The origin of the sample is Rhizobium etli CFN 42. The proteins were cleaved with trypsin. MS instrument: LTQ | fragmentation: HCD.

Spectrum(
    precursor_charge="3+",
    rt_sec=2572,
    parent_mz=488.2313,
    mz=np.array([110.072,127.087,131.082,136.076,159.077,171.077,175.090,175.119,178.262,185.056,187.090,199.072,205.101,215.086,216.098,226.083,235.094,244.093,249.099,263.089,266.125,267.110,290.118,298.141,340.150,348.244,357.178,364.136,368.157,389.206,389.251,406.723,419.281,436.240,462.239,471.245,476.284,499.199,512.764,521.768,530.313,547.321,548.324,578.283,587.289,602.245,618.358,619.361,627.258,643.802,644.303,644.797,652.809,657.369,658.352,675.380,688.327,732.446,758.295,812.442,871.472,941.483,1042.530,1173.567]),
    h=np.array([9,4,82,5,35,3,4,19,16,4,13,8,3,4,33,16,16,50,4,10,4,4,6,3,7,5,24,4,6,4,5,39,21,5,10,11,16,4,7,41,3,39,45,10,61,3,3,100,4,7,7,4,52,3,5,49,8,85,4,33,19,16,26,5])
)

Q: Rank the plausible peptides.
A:
1) SAMMTEHQASTIR - almost certain

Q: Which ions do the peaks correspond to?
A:
mz,ion
110.07,immonium H
131.08,a2
159.08,b2
175.12,y1
235.09,internal-MM-CO
249.10,internal-EH-H2O
263.09,internal-MM
266.13,internal-HQ
267.11,internal-EH
290.12,b3
364.14,internal-MMT
368.16,internal-TEH
389.25,y3
406.72,y7^2+
462.24,y8-H2O^2+
471.25,y8^2+
476.28,y4
499.20,internal-MTEH
512.76,y9-H2O^2+
521.77,y9^2+
547.32,y5
578.28,y10-H2O^2+
587.29,y10^2+
643.80,y11-H2O^2+
644.30,y11-H2O^2+ isotope
652.81,y11^2+
657.37,y6-H2O
658.35,y6-NH3
675.38,y6
688.33,y12^2+
812.44,y7
941.48,y8
1042.53,y9
1173.57,y10

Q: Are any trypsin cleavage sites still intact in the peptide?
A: There are none.

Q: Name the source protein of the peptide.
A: Conjugal transfer protein B (trbB, Q2K2R0), residues 126 to 138.

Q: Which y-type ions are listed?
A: y1, y3, y4, y5, y6, y7, y8, y9, y10, y11 and y12.

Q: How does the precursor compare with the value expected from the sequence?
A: We calculate m/z 488.2308, so the error is +1.1 ppm.